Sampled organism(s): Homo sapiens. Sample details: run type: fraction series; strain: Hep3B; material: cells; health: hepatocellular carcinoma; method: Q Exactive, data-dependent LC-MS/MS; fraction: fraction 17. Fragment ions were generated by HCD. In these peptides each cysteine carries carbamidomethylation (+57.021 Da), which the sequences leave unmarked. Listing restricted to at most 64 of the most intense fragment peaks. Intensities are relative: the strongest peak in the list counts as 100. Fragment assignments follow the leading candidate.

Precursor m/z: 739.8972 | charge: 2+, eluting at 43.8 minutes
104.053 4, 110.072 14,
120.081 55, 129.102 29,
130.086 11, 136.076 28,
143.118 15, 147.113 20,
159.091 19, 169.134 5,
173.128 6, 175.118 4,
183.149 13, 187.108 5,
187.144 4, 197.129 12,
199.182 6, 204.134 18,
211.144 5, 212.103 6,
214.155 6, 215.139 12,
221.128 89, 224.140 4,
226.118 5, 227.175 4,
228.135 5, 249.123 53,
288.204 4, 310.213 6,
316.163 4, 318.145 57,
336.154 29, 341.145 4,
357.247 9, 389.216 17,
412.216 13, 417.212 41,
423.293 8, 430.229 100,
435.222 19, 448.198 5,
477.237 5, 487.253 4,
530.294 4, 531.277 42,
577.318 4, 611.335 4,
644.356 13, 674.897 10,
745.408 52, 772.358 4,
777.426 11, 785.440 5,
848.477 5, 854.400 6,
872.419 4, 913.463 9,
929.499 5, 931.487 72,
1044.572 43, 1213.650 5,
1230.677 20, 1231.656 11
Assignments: 147.113 y1, 204.134 y2, 430.229 y4, 531.277 y5, 644.356 y6, 745.408 y7, 931.487 y8, 1044.572 y9, 1230.677 y11, 249.123 b2, 336.154 b3, 435.222 b4, 129.102 y1-18, 130.086 y1-17, 187.108 y2-17, 412.216 y4-18, 1213.650 y11-17, 318.145 b3-18, 417.212 b4-18, 530.294 b5-18, 221.128 a2, 187.144 internal TL-28, 197.129 internal TL-18, 215.139 internal TL, 120.081 imm(F), 159.091 imm(W)
Interpretation: TFSVIWTLTPEGK, 99%
Elemental formula: C70H107N15O20 | Organism: Homo sapiens | Order taken from the database: T1-F2, P10-E11